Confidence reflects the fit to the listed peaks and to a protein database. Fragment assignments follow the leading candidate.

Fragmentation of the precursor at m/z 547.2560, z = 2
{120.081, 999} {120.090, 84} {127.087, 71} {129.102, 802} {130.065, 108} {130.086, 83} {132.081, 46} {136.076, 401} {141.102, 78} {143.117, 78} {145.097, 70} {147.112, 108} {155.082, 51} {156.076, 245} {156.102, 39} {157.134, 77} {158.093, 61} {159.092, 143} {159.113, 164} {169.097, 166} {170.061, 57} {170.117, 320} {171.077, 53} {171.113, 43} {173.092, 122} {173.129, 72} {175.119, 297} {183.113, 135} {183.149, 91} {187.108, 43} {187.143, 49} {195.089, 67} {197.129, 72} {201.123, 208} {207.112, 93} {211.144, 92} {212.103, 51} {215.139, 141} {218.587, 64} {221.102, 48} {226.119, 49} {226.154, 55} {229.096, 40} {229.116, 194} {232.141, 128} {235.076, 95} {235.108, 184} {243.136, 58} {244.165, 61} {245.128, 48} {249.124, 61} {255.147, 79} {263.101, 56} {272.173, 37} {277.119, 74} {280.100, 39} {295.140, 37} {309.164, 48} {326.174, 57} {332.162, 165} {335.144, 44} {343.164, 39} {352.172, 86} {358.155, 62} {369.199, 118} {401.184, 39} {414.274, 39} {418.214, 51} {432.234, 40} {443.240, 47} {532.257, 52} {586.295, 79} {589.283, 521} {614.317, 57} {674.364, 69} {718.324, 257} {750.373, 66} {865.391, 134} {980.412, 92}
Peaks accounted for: 175.119 = y(1)+, 232.141 = y(2)+, 369.199 = y(3)+, 532.257 = y(4)+, 589.283 = y(5)+, 295.140 = y(5)++, 718.324 = y(6)+, 865.391 = y(7)+, 980.412 = y(8)+, 229.116 = b(2)+, 158.093 = y(1)-NH3+, 352.172 = y(3)-NH3+, 201.123 = a(2)+, 120.081 = imm. F, 136.076 = imm. Y
Best hit: LDFEGYHGR
Conf.: secure, 99%
Modified residues: none | Elemental formula: C49H68N14O15 | Calculated mass: 1092.4989 Da | Mass error: -1.3 ppm | Bonds covered: 8 of 8 | Termini: one end was not made by the enzyme | Stretches of unproven order: none

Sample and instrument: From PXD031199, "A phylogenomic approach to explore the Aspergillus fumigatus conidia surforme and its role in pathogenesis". Trypsin shaving of 1e9 conidia for 5 min at 37 C, filtered, acidified, dried; nanoLC (C18, 90 min gradient) on Q Exactive HF, Top15 DDA, positive mode. Sample details: material: conidial surface peptides (trypsin shaving); medium: potato dextrose agar. Enzyme: trypsin. Acquired on Q Exactive HF.